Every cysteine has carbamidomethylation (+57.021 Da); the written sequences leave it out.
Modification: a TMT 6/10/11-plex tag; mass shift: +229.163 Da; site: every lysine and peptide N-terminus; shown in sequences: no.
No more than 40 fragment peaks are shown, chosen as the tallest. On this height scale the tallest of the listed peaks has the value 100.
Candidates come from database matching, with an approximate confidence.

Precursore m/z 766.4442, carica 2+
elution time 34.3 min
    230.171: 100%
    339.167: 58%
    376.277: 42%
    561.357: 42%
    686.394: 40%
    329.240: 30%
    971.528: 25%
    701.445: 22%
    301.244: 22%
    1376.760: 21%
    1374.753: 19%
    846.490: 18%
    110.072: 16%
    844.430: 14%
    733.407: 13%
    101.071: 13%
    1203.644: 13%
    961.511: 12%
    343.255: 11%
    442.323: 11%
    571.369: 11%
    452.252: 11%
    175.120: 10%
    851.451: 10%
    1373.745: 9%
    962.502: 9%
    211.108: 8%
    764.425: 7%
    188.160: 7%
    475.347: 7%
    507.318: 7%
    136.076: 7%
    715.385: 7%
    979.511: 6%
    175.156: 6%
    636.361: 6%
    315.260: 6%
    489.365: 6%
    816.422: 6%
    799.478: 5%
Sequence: VLEDLGDGQK [0.99]
Mods: only the fixed ones | Chemical formula: C61[13C]8H116N14[15N]2O22 | Intensity explained: 57% | Bonds covered: 7 of 9 | Observed mass: 1530.874 Da | Cleavage: one end was not made by the enzyme | Residues whose order the peaks leave open: G6-D7, G8-Q9
Ions assigned: 230.171 whole tag; 376.277 y1; 561.357 y3; 686.394 b4; 329.240 b1; 971.528 b7; 301.244 a1; 846.490 y6; 733.407 y5; 101.071 immonium Q; 1203.644 y9; 961.511 y7; 442.323 b2; 571.369 b3; 799.478 b5

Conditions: Organism: Homo sapiens. The sample: run type: fraction series; material: synovial tissue; mixed groups: rheumatoid arthritis pools and osteoarthritis pools; extract: high pH reversed-phase peptide fraction. Proteolytic enzyme: trypsin. Fragmentation was carried out by HCD, with Q Exactive as the instrument.